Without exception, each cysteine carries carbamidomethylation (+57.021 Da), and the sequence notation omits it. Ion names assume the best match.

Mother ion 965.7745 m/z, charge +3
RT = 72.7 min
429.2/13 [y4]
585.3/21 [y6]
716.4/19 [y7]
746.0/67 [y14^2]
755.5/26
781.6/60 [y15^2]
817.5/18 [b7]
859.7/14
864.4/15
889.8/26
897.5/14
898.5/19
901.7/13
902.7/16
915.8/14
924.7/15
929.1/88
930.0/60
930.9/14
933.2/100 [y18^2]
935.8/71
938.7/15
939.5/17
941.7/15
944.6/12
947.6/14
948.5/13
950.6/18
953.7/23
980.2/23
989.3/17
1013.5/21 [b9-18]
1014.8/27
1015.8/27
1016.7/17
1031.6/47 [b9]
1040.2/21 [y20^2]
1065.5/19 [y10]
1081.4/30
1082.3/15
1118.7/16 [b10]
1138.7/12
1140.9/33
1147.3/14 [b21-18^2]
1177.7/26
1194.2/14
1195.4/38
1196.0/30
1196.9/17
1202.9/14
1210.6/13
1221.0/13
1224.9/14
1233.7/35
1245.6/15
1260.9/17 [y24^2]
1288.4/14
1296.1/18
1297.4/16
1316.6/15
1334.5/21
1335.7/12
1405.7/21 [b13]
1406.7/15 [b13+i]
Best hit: FEVAQELTLSSEAPQEADSFMGVESGH 99%
Modifications: none
Error: +3.5 ppm
Bonds covered: 10 of 26
Protein match: Microtubule-associated protein 2 (Map2, P20357)
Location: 1078-1104
Organism: Mus musculus

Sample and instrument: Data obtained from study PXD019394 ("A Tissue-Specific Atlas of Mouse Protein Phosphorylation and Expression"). Sample from Mus musculus. Conditions of this sample: run type: fraction series; material: brain; extract: whole proteome, in-gel tryptic digest; fraction: 2. The digestion used trypsin. Spectra from LTQ Orbitrap, fragmentation method CID. Fragment m/z values are accurate only to about 0.5.